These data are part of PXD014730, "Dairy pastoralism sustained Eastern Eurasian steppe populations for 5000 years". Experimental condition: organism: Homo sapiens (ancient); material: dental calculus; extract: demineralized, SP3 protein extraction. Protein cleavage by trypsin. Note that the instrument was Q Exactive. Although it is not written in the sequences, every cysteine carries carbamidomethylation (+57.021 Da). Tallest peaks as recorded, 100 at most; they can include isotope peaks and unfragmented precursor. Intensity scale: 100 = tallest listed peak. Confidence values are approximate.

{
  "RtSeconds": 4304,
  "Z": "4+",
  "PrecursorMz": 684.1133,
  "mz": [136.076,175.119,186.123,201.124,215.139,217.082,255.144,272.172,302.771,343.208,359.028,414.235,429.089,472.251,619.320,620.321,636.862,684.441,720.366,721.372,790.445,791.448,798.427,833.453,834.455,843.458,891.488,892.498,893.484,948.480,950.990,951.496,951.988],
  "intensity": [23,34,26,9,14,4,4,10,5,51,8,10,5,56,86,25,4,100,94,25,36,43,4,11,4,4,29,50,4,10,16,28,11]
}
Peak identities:
mz,ion
175.12,y(1)
272.17,y(2)
343.21,y(3)
472.25,y(4)
619.32,y(5)
720.37,y(6)
833.45,y(7)
948.48,y(8)
186.12,b(2)
414.24,b(4)
893.48,b(18)++
950.99,b(19)++
255.14,y(2)-NH3
798.43,b(16)-H2O++
215.14,internal LT
217.08,internal TD
136.08,imm. Y
620.32,y(5) M+1
721.37,y(6) M+1
834.46,y(7) M+1
951.50,b(19)++ M+1
Peptide candidates:
* GKLDGYALRVPTPTGSATDLTFEAPR [fairly confident]
Modifications: none
Elemental formula: C121H193N33O39
Explained intensity: 64%
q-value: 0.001
Neutral mass: 2732.424 Da